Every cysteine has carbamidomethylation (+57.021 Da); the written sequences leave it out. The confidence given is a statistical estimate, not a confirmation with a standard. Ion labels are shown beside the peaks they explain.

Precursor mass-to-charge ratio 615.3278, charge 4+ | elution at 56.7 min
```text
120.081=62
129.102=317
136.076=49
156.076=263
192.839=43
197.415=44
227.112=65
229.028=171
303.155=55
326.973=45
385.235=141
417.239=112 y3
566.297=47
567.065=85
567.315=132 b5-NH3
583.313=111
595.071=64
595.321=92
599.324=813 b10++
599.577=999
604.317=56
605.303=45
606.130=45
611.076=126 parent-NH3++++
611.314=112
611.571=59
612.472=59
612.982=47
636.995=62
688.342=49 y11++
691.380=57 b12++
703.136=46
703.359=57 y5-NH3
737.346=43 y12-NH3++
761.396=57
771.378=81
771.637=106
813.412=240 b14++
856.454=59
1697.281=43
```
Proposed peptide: KARVEVERDNLAEDIM(ox)RLRE
Probability: 0.90
Elemental formula: C101H176N34O35S | Calculated mass: 2457.2758 Da | Source protein: Vimentin (VIM, P08670) | Protein's organism: Homo sapiens | Order not shown by the fragments: K1-D9, L11-A12, E13-D14, I15-R17, L18-E20

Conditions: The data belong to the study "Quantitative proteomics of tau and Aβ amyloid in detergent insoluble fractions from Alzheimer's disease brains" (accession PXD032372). Sample organism: Homo sapiens. Conditions of this sample: material: frontal cortex; clinical group: Alzheimer's disease. The sample was digested using Lys-N. MS/MS on Orbitrap Eclipse, fragmentation by HCD.